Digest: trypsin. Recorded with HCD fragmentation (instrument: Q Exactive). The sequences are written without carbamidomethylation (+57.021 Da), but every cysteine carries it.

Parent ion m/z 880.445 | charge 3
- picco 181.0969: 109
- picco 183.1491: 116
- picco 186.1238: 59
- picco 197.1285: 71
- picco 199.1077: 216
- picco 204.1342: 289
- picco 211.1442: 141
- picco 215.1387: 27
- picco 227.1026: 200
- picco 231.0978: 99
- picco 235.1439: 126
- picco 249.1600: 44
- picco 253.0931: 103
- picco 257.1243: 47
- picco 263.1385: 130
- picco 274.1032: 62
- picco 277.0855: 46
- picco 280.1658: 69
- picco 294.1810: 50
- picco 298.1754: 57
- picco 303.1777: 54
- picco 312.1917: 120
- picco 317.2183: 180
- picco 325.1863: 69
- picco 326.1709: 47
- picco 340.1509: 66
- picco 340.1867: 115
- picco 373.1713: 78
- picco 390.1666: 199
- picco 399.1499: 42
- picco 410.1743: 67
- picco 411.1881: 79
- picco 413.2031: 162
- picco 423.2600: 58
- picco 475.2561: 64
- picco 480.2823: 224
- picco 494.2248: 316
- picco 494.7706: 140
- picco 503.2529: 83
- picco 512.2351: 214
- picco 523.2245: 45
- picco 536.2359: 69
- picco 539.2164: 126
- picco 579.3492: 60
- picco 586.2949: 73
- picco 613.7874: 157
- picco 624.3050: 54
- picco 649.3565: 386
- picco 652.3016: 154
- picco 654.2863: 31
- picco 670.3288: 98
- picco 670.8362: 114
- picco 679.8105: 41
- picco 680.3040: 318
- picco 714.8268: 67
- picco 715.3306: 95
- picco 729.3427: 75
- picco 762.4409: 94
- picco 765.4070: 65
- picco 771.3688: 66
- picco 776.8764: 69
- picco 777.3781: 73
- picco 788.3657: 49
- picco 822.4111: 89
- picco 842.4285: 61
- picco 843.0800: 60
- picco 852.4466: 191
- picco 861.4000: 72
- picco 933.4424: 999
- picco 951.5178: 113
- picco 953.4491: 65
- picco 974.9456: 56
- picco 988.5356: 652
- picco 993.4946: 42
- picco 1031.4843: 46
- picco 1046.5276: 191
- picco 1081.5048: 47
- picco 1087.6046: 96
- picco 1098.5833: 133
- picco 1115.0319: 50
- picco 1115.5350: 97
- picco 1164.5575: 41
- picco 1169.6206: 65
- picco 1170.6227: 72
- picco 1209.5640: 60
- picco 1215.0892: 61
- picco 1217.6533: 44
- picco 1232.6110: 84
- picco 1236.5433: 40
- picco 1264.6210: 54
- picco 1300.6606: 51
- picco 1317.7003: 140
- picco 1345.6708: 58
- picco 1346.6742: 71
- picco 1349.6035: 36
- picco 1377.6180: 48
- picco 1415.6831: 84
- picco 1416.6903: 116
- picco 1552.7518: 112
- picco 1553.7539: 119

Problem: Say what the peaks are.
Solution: 183.1491 is a2; 186.1238 is y2-H2O; 204.1342 is y2; 211.1442 is b2; 274.1032 is internal SGE; 280.1658 is internal PTV-H2O; 294.1810 is b3-H2O; 298.1754 is internal PTV; 312.1917 is b3; 317.2183 is y3; 373.1713 is internal VSGE; 413.2031 is internal PTVD; 480.2823 is y4; 579.3492 is y5; 670.3288 is b12++; 670.8362 is b12++ iso1; 765.4070 is y7; 771.3688 is b14++; 776.8764 is y14++; 777.3781 is y14++ iso1; 852.4466 is y8; 951.5178 is y9; 1098.5833 is y10; 1115.0319 is y20++; 1115.5350 is y20++ iso1; 1164.5575 is y21++; 1169.6206 is y11; 1170.6227 is y11 iso1; 1215.0892 is y22++; 1300.6606 is y12; 1415.6831 is y13; 1416.6903 is y13 iso1; 1552.7518 is y14; 1553.7539 is y14 iso1

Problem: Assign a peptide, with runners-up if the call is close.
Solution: IPTVDETAFIHDMAFVSGEVYIGK
Match probability: 0.99